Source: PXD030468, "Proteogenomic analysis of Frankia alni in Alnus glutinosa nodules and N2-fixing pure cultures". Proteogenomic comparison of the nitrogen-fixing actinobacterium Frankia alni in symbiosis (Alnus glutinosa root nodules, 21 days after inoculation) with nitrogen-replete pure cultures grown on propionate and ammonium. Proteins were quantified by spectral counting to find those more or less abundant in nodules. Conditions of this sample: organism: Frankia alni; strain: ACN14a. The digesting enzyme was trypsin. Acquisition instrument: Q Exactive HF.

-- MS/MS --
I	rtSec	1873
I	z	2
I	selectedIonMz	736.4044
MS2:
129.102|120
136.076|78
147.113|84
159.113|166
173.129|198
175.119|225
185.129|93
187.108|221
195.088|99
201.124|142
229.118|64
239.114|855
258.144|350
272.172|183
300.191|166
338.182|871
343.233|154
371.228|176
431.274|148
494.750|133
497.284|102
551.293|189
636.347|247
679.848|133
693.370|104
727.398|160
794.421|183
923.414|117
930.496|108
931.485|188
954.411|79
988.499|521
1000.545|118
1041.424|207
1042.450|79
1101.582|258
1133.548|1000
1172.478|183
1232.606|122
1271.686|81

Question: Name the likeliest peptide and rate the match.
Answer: SIGLIGHTFDQKR - near certain

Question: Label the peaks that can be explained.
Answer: 175.12 y1+ +R | 431.27 y3+ +QK | 693.37 y5+ +FD | 794.42 y6+ +T | 931.49 y7+ +H | 988.50 y8+ +G | 494.75 y8++ | 1101.58 y9+ +I | 551.29 y9++ | 1271.69 y11+ +GL | 636.35 y11++ | 201.12 b2+ +SI | 258.14 b3+ +G | 371.23 b4+ +L | 173.13 a2+ | 343.23 a4+ | 727.40 parent-H2O++

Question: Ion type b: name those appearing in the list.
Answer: b2, b3 and b4.

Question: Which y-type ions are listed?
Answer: y1, y3, y5, y6, y7, y8, y9 and y11.